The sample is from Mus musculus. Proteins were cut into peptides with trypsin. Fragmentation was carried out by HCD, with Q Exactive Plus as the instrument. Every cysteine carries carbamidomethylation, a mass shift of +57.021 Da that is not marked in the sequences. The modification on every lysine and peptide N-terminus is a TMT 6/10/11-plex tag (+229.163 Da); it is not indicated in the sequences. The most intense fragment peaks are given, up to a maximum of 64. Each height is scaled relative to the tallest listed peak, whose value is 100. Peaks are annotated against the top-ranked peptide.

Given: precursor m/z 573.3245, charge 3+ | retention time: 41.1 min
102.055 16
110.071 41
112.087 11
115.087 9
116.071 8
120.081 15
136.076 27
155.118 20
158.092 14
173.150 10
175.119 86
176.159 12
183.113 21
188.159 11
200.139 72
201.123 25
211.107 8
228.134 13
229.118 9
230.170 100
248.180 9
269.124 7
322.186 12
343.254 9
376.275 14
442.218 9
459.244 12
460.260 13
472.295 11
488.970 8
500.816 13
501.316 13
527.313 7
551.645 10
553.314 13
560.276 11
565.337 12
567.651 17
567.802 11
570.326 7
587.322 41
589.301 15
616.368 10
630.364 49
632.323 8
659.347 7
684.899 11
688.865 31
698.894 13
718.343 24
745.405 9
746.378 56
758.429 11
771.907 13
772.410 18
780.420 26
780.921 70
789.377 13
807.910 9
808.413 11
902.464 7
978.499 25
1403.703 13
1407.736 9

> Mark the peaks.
[(175.119, "y1 +R"), (322.186, "y2 +F"), (459.244, "y3 +H"), (500.816, "y6++ +ALK"), (565.337, "y7++ +E"), (460.260, "b2 +TE"), (589.301, "b3 +E"), (718.343, "b4 +E"), (789.377, "b5 +A"), (902.464, "b6 +L"), (630.364, "b7++ +K"), (698.894, "b8++ +H"), (158.092, "y1-NH3"), (442.218, "y3-NH3"), (567.651, "p-NH3+++"), (102.055, "E immonium"), (110.071, "H immonium"), (112.087, "R-NH3 immonium"), (120.081, "F immonium"), (230.170, "intact tag"), (501.316, "y6++ M+1")]

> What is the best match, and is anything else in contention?
TEEEALKHFR (prob. 99%)

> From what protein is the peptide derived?
Phosphatidylinositol 4,5-bisphosphate 3-kinase catalytic subunit delta isoform (Pik3cd, O35904), residues 1006 to 1015 (shared; other genes: 1).

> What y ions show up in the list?
y1, y2, y3, y6 and y7.

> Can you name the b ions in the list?
b2, b3, b4, b5, b6, b7 and b8.